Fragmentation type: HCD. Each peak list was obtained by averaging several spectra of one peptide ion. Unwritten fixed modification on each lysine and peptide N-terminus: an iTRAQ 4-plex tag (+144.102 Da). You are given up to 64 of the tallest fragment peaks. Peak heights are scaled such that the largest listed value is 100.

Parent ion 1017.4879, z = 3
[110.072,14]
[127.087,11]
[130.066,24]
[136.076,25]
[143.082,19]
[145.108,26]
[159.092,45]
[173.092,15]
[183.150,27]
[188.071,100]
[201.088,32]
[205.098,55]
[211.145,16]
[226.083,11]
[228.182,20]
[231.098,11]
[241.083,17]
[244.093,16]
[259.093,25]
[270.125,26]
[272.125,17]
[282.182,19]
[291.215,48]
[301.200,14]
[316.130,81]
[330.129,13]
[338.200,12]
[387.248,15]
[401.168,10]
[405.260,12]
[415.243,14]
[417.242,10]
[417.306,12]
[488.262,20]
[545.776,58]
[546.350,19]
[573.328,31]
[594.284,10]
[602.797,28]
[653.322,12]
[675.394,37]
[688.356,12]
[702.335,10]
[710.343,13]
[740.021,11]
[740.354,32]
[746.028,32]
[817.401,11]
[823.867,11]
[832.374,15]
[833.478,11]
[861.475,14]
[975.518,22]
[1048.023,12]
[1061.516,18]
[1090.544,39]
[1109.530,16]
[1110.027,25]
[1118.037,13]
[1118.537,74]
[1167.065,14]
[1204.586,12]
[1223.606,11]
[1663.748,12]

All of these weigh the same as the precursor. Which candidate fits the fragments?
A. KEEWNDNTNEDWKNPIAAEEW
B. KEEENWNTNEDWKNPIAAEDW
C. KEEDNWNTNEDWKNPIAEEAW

Candidate A: KEEWNDNTNEDWKNPIAAEEW.

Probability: 99%
Assigned peaks: 143.082 -> internal AA; 145.108 -> intact tag; 159.092 -> imm(W); 173.092 -> internal AE-CO; 183.150 -> internal PI-CO; 201.088 -> internal AE; 205.098 -> y1; 211.145 -> internal PI; 226.083 -> internal NE-H2O; 231.098 -> internal EE-CO; 241.083 -> internal EE-H2O; 244.093 -> internal NE; 259.093 -> internal EE; 272.125 -> internal AAE; 282.182 -> internal PIA; 316.130 -> y2-H2O; 330.129 -> internal AEE; 338.200 -> b3²⁺; 387.248 -> internal KN; 401.168 -> internal AAEE; 417.306 -> b1; 488.262 -> b5²⁺; 545.776 -> b6²⁺; 546.350 -> b2; 573.328 -> internal WKN; 594.284 -> b7-NH3²⁺; 602.797 -> b7²⁺; 653.322 -> b8²⁺; 675.394 -> b3; 688.356 -> internal DWKN; 710.343 -> b9²⁺; 823.867 -> b11-NH3²⁺; 832.374 -> b11²⁺; 833.478 -> a4; 861.475 -> b4; 975.518 -> b5; 1061.516 -> b13²⁺; 1090.544 -> b6; 1109.530 -> b14-H2O²⁺; 1110.027 -> b14-NH3²⁺; 1118.537 -> b14²⁺; 1167.065 -> b15²⁺; 1204.586 -> b7; 1223.606 -> b16²⁺; 1663.748 -> b11